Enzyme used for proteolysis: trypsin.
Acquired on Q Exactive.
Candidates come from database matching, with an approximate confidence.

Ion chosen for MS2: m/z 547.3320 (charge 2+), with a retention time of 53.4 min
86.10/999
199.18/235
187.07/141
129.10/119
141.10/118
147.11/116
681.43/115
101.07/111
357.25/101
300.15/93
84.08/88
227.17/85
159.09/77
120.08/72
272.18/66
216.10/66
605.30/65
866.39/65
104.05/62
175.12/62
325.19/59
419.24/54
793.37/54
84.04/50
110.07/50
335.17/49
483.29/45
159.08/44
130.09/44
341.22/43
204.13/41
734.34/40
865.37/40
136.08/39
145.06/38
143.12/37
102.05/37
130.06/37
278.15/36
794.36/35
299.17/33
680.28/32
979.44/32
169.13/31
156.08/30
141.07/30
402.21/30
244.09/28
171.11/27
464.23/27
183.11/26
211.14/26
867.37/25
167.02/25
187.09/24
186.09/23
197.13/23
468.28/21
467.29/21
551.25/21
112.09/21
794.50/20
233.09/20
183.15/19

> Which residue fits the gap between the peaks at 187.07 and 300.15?
Peak-to-peak difference 113.08; matches leucine or isoleucine (L/I), residue mass 113.08.

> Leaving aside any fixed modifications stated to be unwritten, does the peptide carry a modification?
Negative.

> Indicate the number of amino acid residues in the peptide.
Its length is 10 residues.

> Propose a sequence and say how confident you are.
GELLPVQPLK
Match confidence: confident, 99%
Could also be: -

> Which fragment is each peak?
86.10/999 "imm. L/I"
199.18/235 "int. LL-CO"
187.07/141 "b2"
129.10/119 "y1-H2O"
141.10/118 "none"
147.11/116 "y1"
681.43/115 "y6"
101.07/111 "imm. Q"
357.25/101 "y3"
300.15/93 "b3"
84.08/88 "imm. K-NH3"
227.17/85 "int. LL"
159.09/77 "none"
120.08/72 "none"
272.18/66 "none"
216.10/66 "none"
605.30/65 "none"
866.39/65 "none"
104.05/62 "none"
175.12/62 "none"
325.19/59 "int. PVQ"
419.24/54 "none"
793.37/54 "none"
84.04/50 "imm. E-H2O"
110.07/50 "none"
335.17/49 "none"
483.29/45 "none"
159.08/44 "a2"
130.09/44 "y1-NH3"
341.22/43 "y6^2"
204.13/41 "none"
734.34/40 "none"
865.37/40 "none"
136.08/39 "none"
145.06/38 "none"
143.12/37 "none"
102.05/37 "imm. E"
130.06/37 "none"
278.15/36 "none"
794.36/35 "none"
299.17/33 "none"
680.28/32 "none"
979.44/32 "none"
169.13/31 "int. PV-CO"
156.08/30 "none"
141.07/30 "none"
402.21/30 "none"
244.09/28 "none"
171.11/27 "none"
464.23/27 "none"
183.11/26 "none"
211.14/26 "int. LP"
867.37/25 "none"
167.02/25 "none"
187.09/24 "none"
186.09/23 "none"
197.13/23 "int. PV"
468.28/21 "y4-NH3"
467.29/21 "y4-H2O"
551.25/21 "none"
112.09/21 "none"
794.50/20 "y7"
233.09/20 "none"
183.15/19 "int. LP-CO"

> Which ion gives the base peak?
The ion at m/z 86.10 is imm. L/I, corresponding to the immonium ion of leucine or isoleucine.

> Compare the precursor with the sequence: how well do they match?
Computed m/z 547.3344, giving -4.4 ppm error.